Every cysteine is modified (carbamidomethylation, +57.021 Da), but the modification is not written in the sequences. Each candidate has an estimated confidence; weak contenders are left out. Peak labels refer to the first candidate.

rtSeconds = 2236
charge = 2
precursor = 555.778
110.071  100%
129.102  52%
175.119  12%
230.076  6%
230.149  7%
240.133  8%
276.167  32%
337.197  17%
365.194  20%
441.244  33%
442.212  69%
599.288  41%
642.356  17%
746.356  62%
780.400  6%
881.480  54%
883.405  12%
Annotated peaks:
- 110.071: imm H
- 442.212: y7(2+)
- 746.356: y6
- 599.288: y5
- 276.167: y2
- 365.194: b4
- 337.197: a4
- 175.119: y1
- 883.405: y7
Best match: AGVHFGHQ(deam)TR
Probability correct: 0.95
Next best: none found
Modifications: deamidation on Q8; Chemical formula: C48H71N17O14; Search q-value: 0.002; Observed mass: 1109.541 Da

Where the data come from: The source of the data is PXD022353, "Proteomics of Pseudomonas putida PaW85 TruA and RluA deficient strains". The origin of the sample is Pseudomonas putida KT2440. Recorded for this sample: strain: PaW85 (KT2440 isogenic); material: whole cells; genotype: rluA deletion; medium: M9 glucose + casamino acids; time: mid-log phase. Proteins were cut into peptides with trypsin. Instrument | LTQ Orbitrap XL.